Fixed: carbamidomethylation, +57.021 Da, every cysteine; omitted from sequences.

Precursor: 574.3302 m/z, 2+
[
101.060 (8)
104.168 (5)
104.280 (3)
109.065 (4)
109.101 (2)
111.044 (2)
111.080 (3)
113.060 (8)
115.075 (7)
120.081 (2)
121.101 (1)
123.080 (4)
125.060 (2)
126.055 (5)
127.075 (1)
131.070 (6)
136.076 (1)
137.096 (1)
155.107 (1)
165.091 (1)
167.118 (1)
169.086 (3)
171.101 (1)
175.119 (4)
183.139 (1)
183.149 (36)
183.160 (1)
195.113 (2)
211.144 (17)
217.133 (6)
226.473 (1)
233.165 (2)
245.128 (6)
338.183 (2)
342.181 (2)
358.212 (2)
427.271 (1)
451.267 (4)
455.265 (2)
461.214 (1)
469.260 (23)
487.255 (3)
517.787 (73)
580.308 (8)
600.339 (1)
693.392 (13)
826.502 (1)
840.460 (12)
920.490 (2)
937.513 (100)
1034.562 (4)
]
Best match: LPPFIEIYR
Chance of being right: 0.99
Mods: none
Elemental formula: C57H86N12O13
Precursor mass error: +1.8 ppm
Explained intensity: 81%
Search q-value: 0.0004
Neutral mass: 1146.646 Da
Peak assignments: imm F = 120.081 | imm Y = 136.076 | internal PP-CO = 167.118 | y1 = 175.119 | a2 = 183.149 | internal PP = 195.113 | b2 = 211.144 | internal PF-CO = 217.133 | internal PF = 245.128 | y2 = 338.183 | internal PPF = 342.181 | internal PFI = 358.212 | a4 = 427.271 | y3 = 451.267 | b4 = 455.265 | y7++ = 469.260 | internal PFIE = 487.255 | y8++ = 517.787 | y4 = 580.308 | internal PFIEI = 600.339 | y5 = 693.392 | y6 = 840.460 | y7-NH3 = 920.490 | y7 = 937.513 | y8 = 1034.562

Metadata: Enzyme used for proteolysis: trypsin. MS instrument: Orbitrap Exploris 480 | fragmentation: HCD.